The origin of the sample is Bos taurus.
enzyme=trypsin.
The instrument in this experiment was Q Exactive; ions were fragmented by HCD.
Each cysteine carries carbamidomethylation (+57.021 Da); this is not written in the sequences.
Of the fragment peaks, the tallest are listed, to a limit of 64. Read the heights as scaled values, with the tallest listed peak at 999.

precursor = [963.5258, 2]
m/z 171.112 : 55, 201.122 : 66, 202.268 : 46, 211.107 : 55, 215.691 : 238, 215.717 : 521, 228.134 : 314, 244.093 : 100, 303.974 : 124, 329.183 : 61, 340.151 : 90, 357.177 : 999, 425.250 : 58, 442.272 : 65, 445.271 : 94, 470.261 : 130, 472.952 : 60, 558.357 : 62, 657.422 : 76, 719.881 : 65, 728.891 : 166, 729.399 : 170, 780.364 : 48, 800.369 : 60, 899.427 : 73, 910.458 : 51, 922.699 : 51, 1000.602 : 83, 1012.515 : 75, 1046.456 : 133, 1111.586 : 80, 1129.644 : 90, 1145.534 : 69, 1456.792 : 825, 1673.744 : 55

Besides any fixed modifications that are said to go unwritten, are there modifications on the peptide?
Nope.

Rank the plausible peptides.
INELPTEETEIVIVQAK (prob. 99%)

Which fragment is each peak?
b3 357.177; y13 1456.792; b2 228.134; y13^2 M+1 729.399; y13^2 728.891; b4 470.261; internal-NE 244.093; y4 445.271; b3-17 340.151; y10 1129.644; y9 1000.602; y6 657.422; y2-17 201.122; y13-18^2 719.881; y5 558.357; a3 329.183; b2-17 211.107; b7-17 780.364

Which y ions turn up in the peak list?
y4, y5, y6, y9, y10 and y13.